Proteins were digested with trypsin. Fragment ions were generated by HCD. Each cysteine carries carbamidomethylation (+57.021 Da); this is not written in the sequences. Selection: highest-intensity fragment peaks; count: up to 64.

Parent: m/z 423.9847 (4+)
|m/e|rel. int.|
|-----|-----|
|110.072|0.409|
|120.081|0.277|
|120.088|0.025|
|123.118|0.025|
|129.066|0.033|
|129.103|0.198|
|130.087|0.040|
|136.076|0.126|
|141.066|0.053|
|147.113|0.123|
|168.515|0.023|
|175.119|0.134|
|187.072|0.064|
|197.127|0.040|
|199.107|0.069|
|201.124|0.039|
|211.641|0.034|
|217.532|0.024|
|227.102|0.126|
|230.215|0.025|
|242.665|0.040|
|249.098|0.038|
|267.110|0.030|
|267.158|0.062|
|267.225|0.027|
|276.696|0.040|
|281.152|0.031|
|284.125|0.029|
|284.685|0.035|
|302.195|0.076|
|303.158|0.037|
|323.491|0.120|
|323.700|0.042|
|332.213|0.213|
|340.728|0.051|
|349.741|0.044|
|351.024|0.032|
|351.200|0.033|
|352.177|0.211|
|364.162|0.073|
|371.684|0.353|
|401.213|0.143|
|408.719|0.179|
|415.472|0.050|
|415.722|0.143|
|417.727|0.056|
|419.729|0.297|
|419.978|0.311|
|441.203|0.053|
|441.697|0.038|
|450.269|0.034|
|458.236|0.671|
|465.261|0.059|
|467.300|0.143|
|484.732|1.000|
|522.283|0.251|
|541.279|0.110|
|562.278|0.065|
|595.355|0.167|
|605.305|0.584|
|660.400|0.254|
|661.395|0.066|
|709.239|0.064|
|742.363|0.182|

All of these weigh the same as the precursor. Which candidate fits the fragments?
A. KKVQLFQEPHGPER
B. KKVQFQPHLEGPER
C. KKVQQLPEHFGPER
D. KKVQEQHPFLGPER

C, KKVQQLPEHFGPER. The counts of b and y ions that match are 7 for A, 7 for B, 13 for C and 7 for D.

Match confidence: confident
Ion assignments: 175.119 = y_1, 401.213 = y_3, 458.236 = y_4, 605.305 = y_5, 303.158 = y_5^2+, 742.363 = y_6, 371.684 = y_6^2+, 484.732 = y_8^2+, 323.491 = y_8^3+, 541.279 = y_9^2+, 522.283 = y_13^3+, 129.103 = b_2^2+, 242.665 = b_4^2+, 441.203 = y_4-NH3, 467.300 = b_4-NH3, 595.355 = b_5-NH3, 419.729 = prec-NH3^4+, 199.107 = PE-CO internal, 227.102 = PE internal, 249.098 = EH-H2O internal, 267.110 = EH internal, 284.125 = GPE internal, 364.162 = PEH internal, 110.072 = immonium H, 120.081 = immonium F, 419.978 = prec-NH3^4+ isotope